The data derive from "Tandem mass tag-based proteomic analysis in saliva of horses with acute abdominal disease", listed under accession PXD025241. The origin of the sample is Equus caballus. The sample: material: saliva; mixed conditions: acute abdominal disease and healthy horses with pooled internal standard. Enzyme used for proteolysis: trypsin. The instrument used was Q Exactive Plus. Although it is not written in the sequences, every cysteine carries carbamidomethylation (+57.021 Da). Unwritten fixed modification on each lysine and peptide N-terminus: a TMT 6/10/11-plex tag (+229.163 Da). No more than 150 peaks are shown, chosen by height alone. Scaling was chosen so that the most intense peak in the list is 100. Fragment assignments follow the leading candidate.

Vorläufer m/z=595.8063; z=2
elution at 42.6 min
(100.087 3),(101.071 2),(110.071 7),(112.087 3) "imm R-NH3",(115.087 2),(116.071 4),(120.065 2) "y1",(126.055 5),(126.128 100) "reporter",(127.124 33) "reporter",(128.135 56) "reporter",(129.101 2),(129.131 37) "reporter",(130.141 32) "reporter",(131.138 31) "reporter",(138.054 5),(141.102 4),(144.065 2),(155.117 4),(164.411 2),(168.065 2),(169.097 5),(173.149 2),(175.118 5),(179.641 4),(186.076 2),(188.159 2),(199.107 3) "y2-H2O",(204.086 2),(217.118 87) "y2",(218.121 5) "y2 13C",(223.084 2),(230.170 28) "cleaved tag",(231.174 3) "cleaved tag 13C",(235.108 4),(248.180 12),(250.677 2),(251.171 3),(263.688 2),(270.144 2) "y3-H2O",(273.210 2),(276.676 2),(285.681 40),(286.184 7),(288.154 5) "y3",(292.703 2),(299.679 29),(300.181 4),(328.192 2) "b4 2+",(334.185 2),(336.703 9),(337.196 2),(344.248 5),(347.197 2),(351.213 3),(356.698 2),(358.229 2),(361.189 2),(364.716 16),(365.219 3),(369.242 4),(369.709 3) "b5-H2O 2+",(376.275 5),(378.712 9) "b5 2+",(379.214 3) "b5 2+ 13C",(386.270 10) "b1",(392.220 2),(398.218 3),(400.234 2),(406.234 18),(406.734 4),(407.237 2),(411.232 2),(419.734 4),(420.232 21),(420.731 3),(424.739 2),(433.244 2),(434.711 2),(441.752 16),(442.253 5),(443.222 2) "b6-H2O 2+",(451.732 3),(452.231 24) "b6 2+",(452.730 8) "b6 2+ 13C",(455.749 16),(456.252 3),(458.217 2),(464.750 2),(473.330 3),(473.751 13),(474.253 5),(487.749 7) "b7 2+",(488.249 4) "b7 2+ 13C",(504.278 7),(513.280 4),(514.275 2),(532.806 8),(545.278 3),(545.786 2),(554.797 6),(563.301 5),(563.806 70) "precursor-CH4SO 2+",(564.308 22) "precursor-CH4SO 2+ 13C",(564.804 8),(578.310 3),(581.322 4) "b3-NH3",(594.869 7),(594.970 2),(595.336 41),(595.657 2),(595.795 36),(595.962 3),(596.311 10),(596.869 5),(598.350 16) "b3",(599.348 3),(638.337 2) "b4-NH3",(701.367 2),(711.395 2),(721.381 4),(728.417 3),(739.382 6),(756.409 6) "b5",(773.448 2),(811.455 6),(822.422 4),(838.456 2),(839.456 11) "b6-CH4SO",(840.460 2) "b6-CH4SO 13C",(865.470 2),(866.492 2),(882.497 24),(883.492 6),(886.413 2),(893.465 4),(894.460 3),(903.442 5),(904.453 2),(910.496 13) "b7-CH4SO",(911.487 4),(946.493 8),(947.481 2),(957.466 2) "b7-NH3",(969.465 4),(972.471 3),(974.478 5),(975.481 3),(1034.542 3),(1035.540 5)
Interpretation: RPDGTM[Oxidation]APT
How sure: confident
Calculated monoisotopic mass: 1189.5964 Da
Error: +1.4 ppm
Bond coverage: 7 of 8
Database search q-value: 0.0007
Protein match: Mucin 5AC, oligomeric mucus/gel-forming (A0A9L0SP35)
Neutral mass: 1189.598 Da